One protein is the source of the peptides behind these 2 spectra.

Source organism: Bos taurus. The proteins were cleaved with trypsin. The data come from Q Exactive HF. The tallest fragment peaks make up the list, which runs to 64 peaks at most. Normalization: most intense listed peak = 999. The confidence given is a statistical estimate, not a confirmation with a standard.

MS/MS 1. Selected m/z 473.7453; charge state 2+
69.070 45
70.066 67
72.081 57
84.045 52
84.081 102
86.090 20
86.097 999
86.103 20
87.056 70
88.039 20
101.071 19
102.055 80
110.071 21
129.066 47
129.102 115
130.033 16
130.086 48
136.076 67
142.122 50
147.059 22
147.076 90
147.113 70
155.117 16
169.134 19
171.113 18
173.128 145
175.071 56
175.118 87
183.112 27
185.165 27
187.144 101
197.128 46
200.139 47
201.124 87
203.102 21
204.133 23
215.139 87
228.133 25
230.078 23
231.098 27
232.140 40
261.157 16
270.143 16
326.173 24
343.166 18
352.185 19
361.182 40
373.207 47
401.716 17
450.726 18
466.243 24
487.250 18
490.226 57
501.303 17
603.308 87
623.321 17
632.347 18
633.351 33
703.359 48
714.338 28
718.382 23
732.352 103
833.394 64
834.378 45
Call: ITELEEGR (0.99)
Peak annotations:
imm E-H2O	84.045
imm L/I	86.097
imm E	102.055
y1	175.118
a2	187.144
b2-H2O	197.128
TE-CO internal	203.102
b2	215.139
TE internal	231.098
y2	232.140
b3-H2O	326.173
y3	361.182
y4	490.226
y5	603.308
y6-H2O	714.338
y6	732.352
y7	833.394

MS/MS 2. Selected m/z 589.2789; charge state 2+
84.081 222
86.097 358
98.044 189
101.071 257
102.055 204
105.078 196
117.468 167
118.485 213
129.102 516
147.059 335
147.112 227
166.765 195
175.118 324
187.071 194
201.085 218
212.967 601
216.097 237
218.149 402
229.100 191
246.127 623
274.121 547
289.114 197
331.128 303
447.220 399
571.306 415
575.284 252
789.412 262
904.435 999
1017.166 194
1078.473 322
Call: VC[Propionamide]DTLQGENK (0.99)
Peak annotations:
imm K-NH3	84.081
imm L/I	86.097
imm Q	101.071
imm E	102.055
y1-H2O	129.102
y1	147.112
GE internal	187.071
a2	246.127
b2	274.121
y4	447.220
y5	575.284
y7	789.412
y8	904.435
y9	1078.473

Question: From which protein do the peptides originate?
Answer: Golgin B1 (GOLGB1, A0AAA9SMB5).